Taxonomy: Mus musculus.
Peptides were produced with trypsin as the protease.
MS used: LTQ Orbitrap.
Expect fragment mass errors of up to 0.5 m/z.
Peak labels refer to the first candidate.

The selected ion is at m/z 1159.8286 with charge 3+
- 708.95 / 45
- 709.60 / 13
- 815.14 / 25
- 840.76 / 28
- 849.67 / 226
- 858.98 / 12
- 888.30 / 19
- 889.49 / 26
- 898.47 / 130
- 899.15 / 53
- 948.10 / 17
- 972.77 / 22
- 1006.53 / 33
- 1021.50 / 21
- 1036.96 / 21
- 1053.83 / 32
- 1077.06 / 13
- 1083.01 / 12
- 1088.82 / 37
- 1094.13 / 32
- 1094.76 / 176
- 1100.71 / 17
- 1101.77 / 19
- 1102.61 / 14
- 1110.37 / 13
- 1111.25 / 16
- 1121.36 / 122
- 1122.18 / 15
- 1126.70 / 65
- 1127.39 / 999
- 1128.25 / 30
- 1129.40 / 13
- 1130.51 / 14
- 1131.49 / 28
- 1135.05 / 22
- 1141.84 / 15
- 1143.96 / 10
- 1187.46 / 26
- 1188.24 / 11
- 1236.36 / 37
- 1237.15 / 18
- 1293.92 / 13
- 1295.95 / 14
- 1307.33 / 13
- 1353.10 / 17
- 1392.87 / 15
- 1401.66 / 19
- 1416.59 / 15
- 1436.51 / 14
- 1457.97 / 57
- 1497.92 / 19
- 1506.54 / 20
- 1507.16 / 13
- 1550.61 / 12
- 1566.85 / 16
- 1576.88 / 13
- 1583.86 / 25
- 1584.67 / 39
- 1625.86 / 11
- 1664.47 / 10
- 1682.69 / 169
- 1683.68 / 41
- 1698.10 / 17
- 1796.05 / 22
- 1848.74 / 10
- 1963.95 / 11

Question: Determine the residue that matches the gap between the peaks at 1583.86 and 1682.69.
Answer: The spacing of 98.83 matches valine (V), whose residue mass is 99.07.

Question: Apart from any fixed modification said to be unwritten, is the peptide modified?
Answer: Yes. Present: phosphorylation on S4 and phosphorylation on S17.

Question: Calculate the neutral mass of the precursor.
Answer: Taking the proton mass 1.00728 off the m/z and then multiplying by 3 gives 3476.464 Da.

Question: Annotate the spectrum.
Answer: y_13++ 708.95, y_16-H3PO4++ or y_15++ 849.67, y_16-H2O++ 889.49, y_16++ 898.47, y_17-H3PO4++ 899.15, b_9 1006.53, y_18++ 1021.50, y_19-H3PO4++ 1036.96, y_20-H3PO4++ or b_11-H3PO4 1094.76, parent-H3PO4+++ 1127.39, y_10 1131.49, y_22-H3PO4++ 1187.46, y_22++ 1236.36, y_27++ 1506.54, b_14 1583.86, b_15-H3PO4 1584.67, b_15 1682.69, b_15 isotope 1683.68

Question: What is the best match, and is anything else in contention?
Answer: VKAS(ph)PITNDGEDEFVPS(ph)DGLDKDEYAFSSGK
Match probability: 95%

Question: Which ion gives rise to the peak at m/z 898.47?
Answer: At m/z 898.47: y_16++, corresponding to the last 16 residues (PSDGLDKDEYAFSSGK), charge 2+.